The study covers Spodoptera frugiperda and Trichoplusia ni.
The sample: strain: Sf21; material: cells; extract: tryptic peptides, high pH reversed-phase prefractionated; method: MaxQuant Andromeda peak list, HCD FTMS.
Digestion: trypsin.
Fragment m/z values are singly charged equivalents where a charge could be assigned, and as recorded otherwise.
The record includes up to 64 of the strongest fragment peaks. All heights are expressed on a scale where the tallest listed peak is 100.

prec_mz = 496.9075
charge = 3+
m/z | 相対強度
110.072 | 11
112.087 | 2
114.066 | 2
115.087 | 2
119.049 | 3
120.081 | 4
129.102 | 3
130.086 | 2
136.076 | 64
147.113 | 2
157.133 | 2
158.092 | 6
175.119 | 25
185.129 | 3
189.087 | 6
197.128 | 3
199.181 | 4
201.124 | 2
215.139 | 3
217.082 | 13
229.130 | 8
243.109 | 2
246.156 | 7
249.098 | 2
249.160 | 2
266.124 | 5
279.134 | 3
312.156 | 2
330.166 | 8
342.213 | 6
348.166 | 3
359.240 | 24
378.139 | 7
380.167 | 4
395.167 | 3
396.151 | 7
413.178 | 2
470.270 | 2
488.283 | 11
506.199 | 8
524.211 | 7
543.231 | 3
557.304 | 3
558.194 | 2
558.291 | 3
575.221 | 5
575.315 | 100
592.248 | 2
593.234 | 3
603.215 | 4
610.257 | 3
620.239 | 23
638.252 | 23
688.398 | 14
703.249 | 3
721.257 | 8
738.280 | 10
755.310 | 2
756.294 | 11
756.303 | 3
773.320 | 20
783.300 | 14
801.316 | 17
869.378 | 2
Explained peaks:
H immonium: 110.072
R-NH3 immonium: 112.087
Y immonium: 136.076
LA-CO internal: 157.133
y1-NH3: 158.092
y1: 175.119
LA internal: 185.129
SE-CO internal: 189.087
IS internal: 201.124
SE internal: 217.082
y2-NH3: 229.130
QN internal: 243.109
y2: 246.156
HQ internal: 266.124
ISE-H2O internal: 312.156
ISE internal: 330.166
y3-NH3: 342.213
y3: 359.240
b3-H2O: 378.139
HQN internal: 380.167
EHQ internal: 395.167
b3: 396.151
y4-H2O: 470.270
y4: 488.283
b4-H2O: 506.199
b4: 524.211
HQNY internal: 543.231
y5-H2O: 557.304
y5-NH3: 558.291
y5: 575.315
a5: 610.257
b5-H2O: 620.239
b5: 638.252
y6: 688.398
a6: 773.320
b6-H2O: 783.300
b6: 801.316
Best hit: EEHQNYISELAR [confident]
Mods: none
Chemical formula: C63H97N19O23
Monoisotopic mass: 1487.7005 Da
Mass error: +0.1 ppm
Share of listed intensity explained: 83%
Neutral mass: 1487.701 Da
Residues the ladder does not order: E1-H3